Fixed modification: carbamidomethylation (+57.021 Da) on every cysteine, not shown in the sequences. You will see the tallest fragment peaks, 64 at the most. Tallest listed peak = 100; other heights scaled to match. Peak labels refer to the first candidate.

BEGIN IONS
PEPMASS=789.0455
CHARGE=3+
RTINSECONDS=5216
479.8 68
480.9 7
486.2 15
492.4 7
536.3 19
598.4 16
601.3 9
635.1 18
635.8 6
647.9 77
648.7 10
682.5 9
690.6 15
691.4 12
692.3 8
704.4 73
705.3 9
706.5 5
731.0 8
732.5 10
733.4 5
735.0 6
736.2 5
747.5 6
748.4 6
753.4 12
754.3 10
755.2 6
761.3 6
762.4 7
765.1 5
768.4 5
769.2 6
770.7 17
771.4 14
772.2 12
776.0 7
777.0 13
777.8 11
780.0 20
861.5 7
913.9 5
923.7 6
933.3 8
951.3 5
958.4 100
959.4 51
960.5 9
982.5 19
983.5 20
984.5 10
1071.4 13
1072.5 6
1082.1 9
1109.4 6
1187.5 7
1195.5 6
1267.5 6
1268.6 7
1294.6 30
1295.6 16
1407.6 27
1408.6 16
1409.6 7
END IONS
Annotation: {"958.4": "y(8)", "647.9": "b(11)(2+)", "704.4": "b(12)(2+)", "479.8": "y(8)(2+)", "959.4": "y(8) iso1", "1294.6": "b(11)", "1407.6": "b(12)", "536.3": "y(9)(2+)", "598.4": "b(10)(2+)", "1295.6": "b(11) iso1", "1408.6": "b(12) iso1", "486.2": "y(4)", "1071.4": "y(9)", "753.4": "b(13)(2+)", "732.5": "y(6)", "601.3": "y(5)", "933.3": "b(8)-H2O", "861.5": "y(7)", "1072.5": "y(9) iso1", "1195.5": "b(10)", "765.1": "y(13)(2+)", "951.3": "b(8)", "733.4": "y(6) iso1"}
What it could be:
  FLQMSDDNPFVIPEMDPTLR (99%)
Mods: none
Molecular formula: C105H161N25O33S2
Precursor error: +0.7 ppm

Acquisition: Protein cleavage by trypsin. Method used for fragmentation: CID. The fragment scans are low resolution (about ±0.5 m/z).